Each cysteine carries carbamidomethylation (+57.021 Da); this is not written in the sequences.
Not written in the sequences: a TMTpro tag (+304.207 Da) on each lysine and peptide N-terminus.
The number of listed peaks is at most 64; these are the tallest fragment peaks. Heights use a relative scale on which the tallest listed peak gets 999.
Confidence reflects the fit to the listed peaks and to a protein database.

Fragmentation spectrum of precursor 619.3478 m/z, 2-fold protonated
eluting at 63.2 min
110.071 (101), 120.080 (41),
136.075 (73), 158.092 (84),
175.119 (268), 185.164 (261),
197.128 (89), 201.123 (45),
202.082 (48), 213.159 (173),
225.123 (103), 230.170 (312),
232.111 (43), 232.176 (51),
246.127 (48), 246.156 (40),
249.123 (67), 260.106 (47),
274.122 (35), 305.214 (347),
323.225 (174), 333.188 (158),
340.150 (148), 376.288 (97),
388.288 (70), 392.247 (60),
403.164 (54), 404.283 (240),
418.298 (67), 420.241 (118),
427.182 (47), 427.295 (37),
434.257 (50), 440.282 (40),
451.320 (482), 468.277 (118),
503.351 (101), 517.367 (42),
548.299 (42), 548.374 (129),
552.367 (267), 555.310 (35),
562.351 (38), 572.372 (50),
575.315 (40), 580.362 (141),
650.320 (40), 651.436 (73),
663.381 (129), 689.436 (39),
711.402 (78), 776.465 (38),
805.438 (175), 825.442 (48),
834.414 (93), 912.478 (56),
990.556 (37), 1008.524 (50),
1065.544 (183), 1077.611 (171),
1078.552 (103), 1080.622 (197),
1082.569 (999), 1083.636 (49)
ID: VVCLESAR
Confidence: 99%
Runners-up: -
Mods: only the fixed ones; Chemical formula: C46[13C]7H93N13[15N]2O16S; Precursor mass error: -0.8 ppm; Backbone bonds with an ion: 7 of 7; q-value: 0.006; Source protein: LEM domain-containing protein 2 (Lemd2, Q6DVA0); Species: Mus musculus; Stretches of unproven order: none
Fragment ions:
| m/z | ion |
|---|---|
| 158.092 | y1-17 |
| 175.119 | y1 |
| 246.156 | y2 |
| 305.214 | tag ion |
| 333.188 | y3 |
| 376.288 | a1 |
| 404.283 | b1 |
| 503.351 | b2 |
| 575.315 | y5 |
| 663.381 | b3 |
| 776.465 | b4 |
| 834.414 | y7 |

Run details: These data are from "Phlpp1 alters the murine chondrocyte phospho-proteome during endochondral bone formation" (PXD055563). Species sampled: Mus musculus. Experimental condition: material: chondrocytes; extract: total protein (unenriched); fraction: 05. The peptides come from proteins digested with trypsin. Mass spectrometer: Orbitrap Fusion Lumos.